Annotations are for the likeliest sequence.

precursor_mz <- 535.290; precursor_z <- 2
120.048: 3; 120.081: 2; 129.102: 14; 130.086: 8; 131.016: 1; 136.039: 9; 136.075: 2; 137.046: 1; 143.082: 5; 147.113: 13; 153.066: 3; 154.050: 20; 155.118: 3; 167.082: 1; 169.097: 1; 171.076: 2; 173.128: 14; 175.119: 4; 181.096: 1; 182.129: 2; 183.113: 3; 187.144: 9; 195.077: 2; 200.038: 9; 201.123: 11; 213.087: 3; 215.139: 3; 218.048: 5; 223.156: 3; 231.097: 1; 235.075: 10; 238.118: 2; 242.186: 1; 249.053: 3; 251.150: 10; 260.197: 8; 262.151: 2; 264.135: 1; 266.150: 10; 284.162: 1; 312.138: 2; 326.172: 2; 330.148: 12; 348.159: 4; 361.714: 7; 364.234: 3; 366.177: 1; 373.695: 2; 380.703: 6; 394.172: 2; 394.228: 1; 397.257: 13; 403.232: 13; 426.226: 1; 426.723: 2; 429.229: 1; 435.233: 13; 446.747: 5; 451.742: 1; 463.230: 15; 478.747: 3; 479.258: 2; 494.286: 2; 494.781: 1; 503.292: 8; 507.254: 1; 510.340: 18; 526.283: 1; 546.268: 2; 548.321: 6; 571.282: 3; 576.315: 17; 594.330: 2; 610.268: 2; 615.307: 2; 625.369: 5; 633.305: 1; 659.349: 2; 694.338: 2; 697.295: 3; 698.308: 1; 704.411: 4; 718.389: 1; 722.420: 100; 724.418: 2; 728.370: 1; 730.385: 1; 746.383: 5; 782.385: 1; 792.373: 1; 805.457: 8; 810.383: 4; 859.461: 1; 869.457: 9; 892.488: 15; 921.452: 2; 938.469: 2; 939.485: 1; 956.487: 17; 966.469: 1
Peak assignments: 722.420 y6, 510.340 y4, 956.487 y8, 576.315 int. PDLHL, 463.230 int. PDLH, 892.488 y8-CH4SO, 129.102 y1-H2O, 173.128 a2, 435.233 y7++, 147.113 y1, 403.232 y7-CH4SO++, 397.257 y3, 330.148 b3-H2O, 201.123 b2, 235.075 int. SM[Oxidation], 251.150 int. LH, 869.457 y7, 503.292 precursor-CH4SO++, 260.197 y2, 805.457 y7-CH4SO, 130.086 y1-NH3, 361.714 y6++, 446.747 y8-CH4SO++, 625.369 y5, 746.383 b7-CH4SO, 810.383 b7, 704.411 y6-H2O, 348.159 b3, 478.747 y8++, 364.234 int. LHL, 213.087 int. PD, 223.156 int. LH-CO, 183.113 b2-H2O, 326.172 int. PDL, 426.723 y7-NH3++, 938.469 y8-H2O, 284.162 b3-CH4SO, 782.385 a7, 366.177 int. DLH, 426.226 y7-H2O++, 242.186 y2-H2O, 526.283 precursor-H2O++, 792.373 b7-H2O
Top candidate: ISM[Oxidation]PDLHLK (0.99)
Chemical formula: C47H80N12O14S; Calculated mass: 1068.5638 Da; Intensity explained: 71%; Cleavages seen: 8 of 8; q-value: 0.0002; Precursor neutral mass: 1068.565 Da

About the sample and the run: Experimental condition: strain: H9c2. The digest was prepared with trypsin. The peptide ions were fragmented by HCD.